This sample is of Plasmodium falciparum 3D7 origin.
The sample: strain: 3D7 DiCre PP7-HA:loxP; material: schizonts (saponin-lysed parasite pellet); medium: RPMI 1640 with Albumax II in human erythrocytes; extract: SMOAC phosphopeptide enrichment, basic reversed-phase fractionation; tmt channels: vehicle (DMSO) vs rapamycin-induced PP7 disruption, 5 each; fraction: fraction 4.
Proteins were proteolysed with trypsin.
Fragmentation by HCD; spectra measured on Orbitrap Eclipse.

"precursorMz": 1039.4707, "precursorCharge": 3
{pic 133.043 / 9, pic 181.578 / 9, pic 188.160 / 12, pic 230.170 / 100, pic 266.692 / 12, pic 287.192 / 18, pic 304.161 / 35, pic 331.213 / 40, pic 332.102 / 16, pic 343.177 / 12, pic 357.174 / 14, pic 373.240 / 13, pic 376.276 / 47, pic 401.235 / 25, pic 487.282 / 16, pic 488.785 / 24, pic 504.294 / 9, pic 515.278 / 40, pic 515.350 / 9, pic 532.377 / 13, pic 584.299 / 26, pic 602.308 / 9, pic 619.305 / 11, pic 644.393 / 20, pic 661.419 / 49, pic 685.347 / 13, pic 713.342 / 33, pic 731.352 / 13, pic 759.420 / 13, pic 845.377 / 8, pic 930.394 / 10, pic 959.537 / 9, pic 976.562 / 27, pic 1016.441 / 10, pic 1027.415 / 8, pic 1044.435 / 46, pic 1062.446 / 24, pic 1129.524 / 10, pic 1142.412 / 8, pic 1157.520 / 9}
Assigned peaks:
  133.043 immonium C(cam)
  230.170 whole tag
  266.692 y_2²⁺
  287.192 b_1
  331.213 y_3²⁺
  332.102 internal C(cam)GN
  373.240 a_2
  376.276 y_1
  401.235 b_2
  487.282 a_3
  488.785 y_6²⁺
  515.278 b_3
  515.350 y_2-NH3
  532.377 y_2
  584.299 b_4-H3PO4
  644.393 y_3-NH3
  661.419 y_3
  713.342 b_5-H3PO4
  759.420 y_4-NH3
  930.394 b_7-H3PO4
  959.537 y_6-NH3
  976.562 y_6
  1044.435 b_8-H3PO4
  1142.412 b_8
  1157.520 b_9-H3PO4
Match: (tmt)-GNNS(ph)EC(cam)GNIVEEQNNGDSLDERK(tmt) [99%]
Elemental formula: C115[13C]8H201N36[15N]2O52PS; Matched intensity: 76%; Cleavages seen: 8 of 22; Order taken from the database: S4-N8, I9-D17, S18-D20